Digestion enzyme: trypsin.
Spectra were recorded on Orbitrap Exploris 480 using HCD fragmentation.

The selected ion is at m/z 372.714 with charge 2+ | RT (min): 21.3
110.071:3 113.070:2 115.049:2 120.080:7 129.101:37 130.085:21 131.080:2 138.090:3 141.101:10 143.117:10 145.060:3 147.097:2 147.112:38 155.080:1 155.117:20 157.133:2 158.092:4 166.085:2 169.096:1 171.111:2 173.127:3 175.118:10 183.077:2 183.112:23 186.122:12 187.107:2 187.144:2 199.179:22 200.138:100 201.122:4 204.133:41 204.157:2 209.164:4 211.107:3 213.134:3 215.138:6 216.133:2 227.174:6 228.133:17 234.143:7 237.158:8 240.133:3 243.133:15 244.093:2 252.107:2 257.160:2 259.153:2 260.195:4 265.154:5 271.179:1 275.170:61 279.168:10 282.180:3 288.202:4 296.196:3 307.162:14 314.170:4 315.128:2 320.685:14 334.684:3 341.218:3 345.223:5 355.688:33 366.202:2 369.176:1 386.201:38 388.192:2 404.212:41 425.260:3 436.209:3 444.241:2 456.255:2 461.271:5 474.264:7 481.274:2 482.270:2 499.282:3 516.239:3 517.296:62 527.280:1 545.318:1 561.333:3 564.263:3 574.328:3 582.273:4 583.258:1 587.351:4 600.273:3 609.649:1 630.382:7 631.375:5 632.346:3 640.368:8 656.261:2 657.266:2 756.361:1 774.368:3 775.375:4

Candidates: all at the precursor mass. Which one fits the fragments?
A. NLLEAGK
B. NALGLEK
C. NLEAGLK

Option A, NLLEAGK. Matched ions (b and y): 9 for A, 2 for B and 6 for C.

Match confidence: 99%
Labelled peaks:
129.10	y_1-H2O
130.09	y_1-NH3
147.11	y_1
186.12	y_2-H2O
187.11	y_2-NH3
199.18	internal LL-CO
200.14	a_2
204.13	y_2
211.11	b_2-NH3
215.14	internal LE-CO
227.17	internal LL
228.13	b_2
243.13	internal LE
257.16	y_3-H2O
259.15	y_5++
275.17	y_3
314.17	internal LEA
341.22	b_3
386.20	y_4-H2O
404.21	y_4
499.28	y_5-H2O
517.30	y_5
630.38	y_6